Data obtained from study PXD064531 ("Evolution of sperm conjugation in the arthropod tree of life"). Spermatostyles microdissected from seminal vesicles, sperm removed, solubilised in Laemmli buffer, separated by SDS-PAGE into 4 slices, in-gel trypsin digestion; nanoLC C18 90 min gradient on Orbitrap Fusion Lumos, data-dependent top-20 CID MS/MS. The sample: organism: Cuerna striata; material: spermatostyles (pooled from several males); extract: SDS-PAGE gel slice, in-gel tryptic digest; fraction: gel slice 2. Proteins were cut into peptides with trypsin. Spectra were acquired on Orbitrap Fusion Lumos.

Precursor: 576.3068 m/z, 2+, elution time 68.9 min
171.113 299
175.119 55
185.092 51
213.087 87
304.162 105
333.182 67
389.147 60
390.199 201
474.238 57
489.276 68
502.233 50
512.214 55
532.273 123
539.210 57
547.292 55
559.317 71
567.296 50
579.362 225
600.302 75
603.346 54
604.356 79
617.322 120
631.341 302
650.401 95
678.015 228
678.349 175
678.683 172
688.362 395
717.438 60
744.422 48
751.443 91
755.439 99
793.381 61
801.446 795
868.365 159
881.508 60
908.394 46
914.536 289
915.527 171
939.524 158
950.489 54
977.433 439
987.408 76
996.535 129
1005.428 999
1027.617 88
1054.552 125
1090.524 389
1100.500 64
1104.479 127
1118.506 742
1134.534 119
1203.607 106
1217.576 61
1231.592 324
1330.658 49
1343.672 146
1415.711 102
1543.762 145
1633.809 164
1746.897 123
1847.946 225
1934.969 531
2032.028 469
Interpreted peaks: 175.119: y1, 579.362: y5, 650.401: y6, 751.443: y7, 939.524: y9, 1054.552: y10, 213.087: b2, 185.092: a2, 567.296: precursor-18^2+
Sequence: PDSTTAPLPPR (prob. 90%)
Modifications: none
Elemental formula: C50H82N14O17
Precursor mass error: +0.7 ppm
Backbone bonds with an ion: 6 of 10
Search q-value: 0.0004
Neutral mass: 1150.599 Da
Cleavage: one end was not made by the enzyme
Order taken from the database: S3-T4, P7-P10